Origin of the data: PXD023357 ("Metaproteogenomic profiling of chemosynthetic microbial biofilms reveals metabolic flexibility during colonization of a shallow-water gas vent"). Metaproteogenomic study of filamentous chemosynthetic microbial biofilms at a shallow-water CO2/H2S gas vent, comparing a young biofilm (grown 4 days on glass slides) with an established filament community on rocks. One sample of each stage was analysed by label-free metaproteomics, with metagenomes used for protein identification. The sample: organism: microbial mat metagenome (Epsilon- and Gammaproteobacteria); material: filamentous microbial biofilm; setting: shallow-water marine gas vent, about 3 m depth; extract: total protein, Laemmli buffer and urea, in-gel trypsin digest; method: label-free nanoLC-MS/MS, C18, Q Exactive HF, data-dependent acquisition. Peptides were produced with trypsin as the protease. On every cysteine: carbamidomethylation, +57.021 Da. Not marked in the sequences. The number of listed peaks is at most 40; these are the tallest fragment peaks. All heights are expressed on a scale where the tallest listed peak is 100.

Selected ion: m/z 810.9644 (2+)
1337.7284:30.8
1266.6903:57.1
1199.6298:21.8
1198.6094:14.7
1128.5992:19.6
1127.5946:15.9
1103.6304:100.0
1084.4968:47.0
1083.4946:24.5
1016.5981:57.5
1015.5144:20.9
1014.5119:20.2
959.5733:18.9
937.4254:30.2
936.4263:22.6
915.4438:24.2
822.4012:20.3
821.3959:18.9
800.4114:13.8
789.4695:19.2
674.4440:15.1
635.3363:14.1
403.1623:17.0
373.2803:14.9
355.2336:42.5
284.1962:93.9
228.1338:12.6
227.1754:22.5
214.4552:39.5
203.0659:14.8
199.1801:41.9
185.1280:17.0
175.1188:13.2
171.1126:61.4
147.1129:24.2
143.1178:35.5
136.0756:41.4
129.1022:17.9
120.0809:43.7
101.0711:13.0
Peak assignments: 147.1129 y1, 373.2803 y3, 674.4440 y6, 789.4695 y7, 959.5733 y9, 1016.5981 y10, 1103.6304 y11, 1266.6903 y12, 1337.7284 y13, 171.1126 b2, 284.1962 b3, 355.2336 b4, 129.1022 y1-H2O, 143.1178 a2, 185.1280 LA internal, 199.1801 II-CO internal, 227.1754 II internal, 228.1338 GGL internal, 136.0756 imm(Y)
First choice: AVLAYSGGLDTSIILK
Confidence in the match: firm
Modified residues: none | Formula: C74H125N17O23 | Calculated mass: 1619.9134 Da | Mass error: +0.5 ppm | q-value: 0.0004